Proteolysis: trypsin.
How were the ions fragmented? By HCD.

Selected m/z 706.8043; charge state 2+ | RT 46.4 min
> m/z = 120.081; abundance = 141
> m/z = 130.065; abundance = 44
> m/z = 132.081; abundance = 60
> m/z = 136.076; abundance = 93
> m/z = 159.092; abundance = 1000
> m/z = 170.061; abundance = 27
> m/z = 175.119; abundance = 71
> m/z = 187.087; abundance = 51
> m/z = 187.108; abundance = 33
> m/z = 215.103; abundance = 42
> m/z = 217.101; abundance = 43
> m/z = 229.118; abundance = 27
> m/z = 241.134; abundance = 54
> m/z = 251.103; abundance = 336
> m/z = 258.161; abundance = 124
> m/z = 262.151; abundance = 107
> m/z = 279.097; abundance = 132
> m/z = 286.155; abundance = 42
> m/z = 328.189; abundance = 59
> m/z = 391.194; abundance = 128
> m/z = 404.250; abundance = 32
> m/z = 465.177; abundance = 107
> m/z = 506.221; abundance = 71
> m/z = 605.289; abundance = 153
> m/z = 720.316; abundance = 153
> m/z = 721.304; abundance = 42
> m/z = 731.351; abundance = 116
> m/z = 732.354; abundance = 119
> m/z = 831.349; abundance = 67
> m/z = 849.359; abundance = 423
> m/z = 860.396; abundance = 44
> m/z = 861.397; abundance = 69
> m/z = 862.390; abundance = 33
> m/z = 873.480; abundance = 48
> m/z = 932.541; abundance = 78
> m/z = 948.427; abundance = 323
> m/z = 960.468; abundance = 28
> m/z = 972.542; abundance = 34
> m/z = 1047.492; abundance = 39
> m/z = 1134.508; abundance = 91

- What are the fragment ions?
  y1 +R 175.12, y2 +S 262.15, y3 +E 391.19, y4 +D 506.22, y5 +V 605.29, y6 +D 720.32, y7 +E 849.36, y8 +V 948.43, y9 +W 1134.51, b2 +DY 279.10, b3 +W 465.18, y7-18 831.35, a2 251.10, internal-VE 229.12, internal-WV-28 258.16, internal-WV 286.16, Y immonium 136.08, W immonium 159.09

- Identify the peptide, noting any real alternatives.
  DYWVEDVDESR
Estimated confidence: 0.99
Lower-ranked matches: -
Likely interfering peptide: VDILVNNAGIVTGK (2+, m/z 706.91): b2 215.10, b3 328.19, y4 404.25, y9 873.48, y10 972.54